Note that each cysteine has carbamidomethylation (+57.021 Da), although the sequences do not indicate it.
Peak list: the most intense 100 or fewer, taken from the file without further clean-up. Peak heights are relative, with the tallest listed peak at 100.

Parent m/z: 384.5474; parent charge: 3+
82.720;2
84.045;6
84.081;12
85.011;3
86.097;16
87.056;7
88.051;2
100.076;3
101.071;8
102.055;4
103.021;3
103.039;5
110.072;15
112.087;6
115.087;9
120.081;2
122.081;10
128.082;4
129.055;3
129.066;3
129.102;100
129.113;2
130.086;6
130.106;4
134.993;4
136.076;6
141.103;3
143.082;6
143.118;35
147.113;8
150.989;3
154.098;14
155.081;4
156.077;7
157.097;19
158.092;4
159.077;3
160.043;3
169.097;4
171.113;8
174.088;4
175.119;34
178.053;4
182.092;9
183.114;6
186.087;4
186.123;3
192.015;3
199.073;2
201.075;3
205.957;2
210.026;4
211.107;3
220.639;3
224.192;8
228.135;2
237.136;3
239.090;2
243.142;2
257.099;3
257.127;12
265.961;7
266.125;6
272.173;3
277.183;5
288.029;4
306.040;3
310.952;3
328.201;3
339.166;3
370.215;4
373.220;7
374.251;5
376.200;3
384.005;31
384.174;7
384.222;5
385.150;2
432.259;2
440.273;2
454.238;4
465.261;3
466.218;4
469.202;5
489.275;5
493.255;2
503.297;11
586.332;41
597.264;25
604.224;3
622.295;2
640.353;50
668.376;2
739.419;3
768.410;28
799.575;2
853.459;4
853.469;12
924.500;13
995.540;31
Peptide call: GVAANVHEAKR
Assignment confidence: 99%
Modified residues: none | Matched intensity: 42% | Source protein: Protein SCP160 (SCP160, P06105) | Observed mass: 1150.620 Da | Order not shown by the fragments: G1-V2, A9-K10
Assignments: 175.12 -> y1; 374.25 -> y3; 503.30 -> y4; 640.35 -> y5; 739.42 -> y6; 370.22 -> y6^2; 853.46 -> y7; 924.50 -> y8; 995.54 -> y9; 157.10 -> b2; 228.14 -> b3; 158.09 -> y1-NH3; 243.14 -> y4-H2O^2; 454.24 -> y8-NH3^2; 129.10 -> a2; 257.13 -> int AAN; 84.05 -> imm(E-H2O); 84.08 -> imm(K-NH3); 87.06 -> imm(N); 102.06 -> imm(E); 110.07 -> imm(H); 112.09 -> imm(R-NH3); 129.11 -> imm(R); 130.11 -> a2+i

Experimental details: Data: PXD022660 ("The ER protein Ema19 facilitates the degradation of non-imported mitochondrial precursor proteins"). The study covers Chlamydomonas reinhardtii and Saccharomyces cerevisiae. Conditions of this sample: material: cell lysate; medium: full medium with 2% glucose; extract: GFP-Trap co-immunoprecipitation, on-bead tryptic digest. The proteins underwent trypsin digestion. The mass spectrometer was Q Exactive HF. The peak lists were processed by MaxQuant, which moves fragments of known charge to their 1+ m/z.